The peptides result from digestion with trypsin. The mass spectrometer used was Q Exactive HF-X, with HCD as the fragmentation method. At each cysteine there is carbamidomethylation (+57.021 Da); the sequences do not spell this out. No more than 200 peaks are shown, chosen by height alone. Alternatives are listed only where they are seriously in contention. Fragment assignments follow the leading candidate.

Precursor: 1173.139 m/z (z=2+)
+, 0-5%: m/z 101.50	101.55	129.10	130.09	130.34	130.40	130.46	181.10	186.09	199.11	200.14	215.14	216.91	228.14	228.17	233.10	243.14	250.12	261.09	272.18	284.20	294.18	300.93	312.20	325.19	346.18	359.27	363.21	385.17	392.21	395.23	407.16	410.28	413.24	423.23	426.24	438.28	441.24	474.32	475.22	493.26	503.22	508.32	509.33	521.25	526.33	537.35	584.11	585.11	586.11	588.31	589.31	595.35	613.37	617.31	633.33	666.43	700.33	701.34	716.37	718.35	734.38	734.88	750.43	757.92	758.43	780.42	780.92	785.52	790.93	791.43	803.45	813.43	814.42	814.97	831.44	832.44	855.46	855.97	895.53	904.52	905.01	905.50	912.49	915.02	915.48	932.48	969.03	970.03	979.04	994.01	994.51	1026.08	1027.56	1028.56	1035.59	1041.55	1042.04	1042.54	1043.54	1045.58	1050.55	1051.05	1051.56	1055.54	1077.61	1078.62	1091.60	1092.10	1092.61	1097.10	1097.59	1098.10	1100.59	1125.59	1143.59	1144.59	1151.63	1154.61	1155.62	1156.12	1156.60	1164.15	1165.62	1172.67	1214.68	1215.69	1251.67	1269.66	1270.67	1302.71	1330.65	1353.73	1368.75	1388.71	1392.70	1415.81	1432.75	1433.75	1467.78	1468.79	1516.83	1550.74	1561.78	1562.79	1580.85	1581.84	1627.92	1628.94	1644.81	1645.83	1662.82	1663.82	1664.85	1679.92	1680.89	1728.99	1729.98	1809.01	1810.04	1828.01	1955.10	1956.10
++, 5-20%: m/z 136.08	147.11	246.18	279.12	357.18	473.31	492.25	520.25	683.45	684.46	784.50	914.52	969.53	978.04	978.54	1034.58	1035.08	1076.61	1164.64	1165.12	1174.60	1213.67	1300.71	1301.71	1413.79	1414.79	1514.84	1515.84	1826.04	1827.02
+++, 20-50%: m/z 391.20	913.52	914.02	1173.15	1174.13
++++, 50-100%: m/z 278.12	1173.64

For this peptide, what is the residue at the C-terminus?
That is lysine (K).

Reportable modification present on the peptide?
Nope.

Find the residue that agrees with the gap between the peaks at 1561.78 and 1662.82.
Gap of 101.04 observed, consistent with residue mass 101.05 for threonine (T).

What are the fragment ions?
129.10 y1-H2O, 130.09 y1-NH3, 136.08 imm(Y), 147.11 y1, 181.10 internal PT-H2O, 199.11 internal PT, 200.14 internal NI-CO, 215.14 internal TI, 228.14 internal NI, 228.17 y2-H2O, 243.14 internal IE, 246.18 y2, 250.12 a2, 261.09 b2-NH3, 278.12 b2, 279.12 b2+i, 294.18 internal PTI-H2O, 312.20 internal PTI, 325.19 internal PLN, 357.18 internal NIE, 359.27 y3, 363.21 a3, 391.20 b3, 392.21 b3+i, 413.24 internal PTIT, 426.24 internal TPLN, 438.28 internal PLNL, 441.24 internal IEPT, 473.31 y4, 474.32 y4+i, 492.25 a4, 493.26 a4+i, 503.22 b4-NH3, 520.25 b4, 521.25 b4+i, 526.33 internal PTITI, 666.43 y6-NH3, 683.45 y6, 684.46 y6+i, 700.33 b6-H2O, 701.34 b6-H2O+i, 718.35 b6, 757.92 y13²⁺, 758.43 y13²⁺+i, 784.50 y7, 813.43 b7-H2O, 831.44 b7, 832.44 b7+i, 904.52 y16-H2O²⁺, 905.01 y16-NH3²⁺, 913.52 y16²⁺, 914.02 y16²⁺+i, 914.52 y16²⁺+2i, 915.02 y16²⁺+3i, 932.48 b8, 969.03 y17-H2O²⁺, 969.53 y17-NH3²⁺, 970.03 y17-NH3²⁺+i, 978.04 y17²⁺, 978.54 y17²⁺+i, 979.04 y17²⁺+2i, 994.01 b17²⁺, 994.51 b17²⁺+i, 1027.56 b9-H2O, 1028.56 b9-H2O+i, 1034.58 y18²⁺, 1035.08 y18²⁺+i, 1035.59 y18²⁺+2i, 1041.55 b18-H2O²⁺, 1042.04 b18-H2O²⁺+i, 1042.54 b18-H2O²⁺+2i, 1050.55 b18²⁺, 1051.05 b18²⁺+i, 1051.56 b18²⁺+2i, 1076.61 y9, 1077.61 y9+i, 1078.62 y9+2i, 1091.60 y19²⁺, 1092.10 y19²⁺+i, 1092.61 y19²⁺+2i, 1213.67 y10, 1214.68 y10+i, 1215.69 y10+2i, 1269.66 b11, 1270.67 b11+i, 1300.71 y11, 1301.71 y11+i, 1302.71 y11+2i, 1413.79 y12, 1414.79 y12+i, 1514.84 y13, 1515.84 y13+i, 1516.83 y13+2i, 1561.78 b13, 1562.79 b13+i, 1627.92 y14, 1644.81 b14-H2O, 1662.82 b14, 1663.82 b14+i, 1728.99 y15, 1729.98 y15+i, 1809.01 y16-NH3, 1826.04 y16

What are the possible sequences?
YNIEPTITISHYETPLNLVK
Reliability: 99%

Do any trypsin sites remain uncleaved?
Count: 0.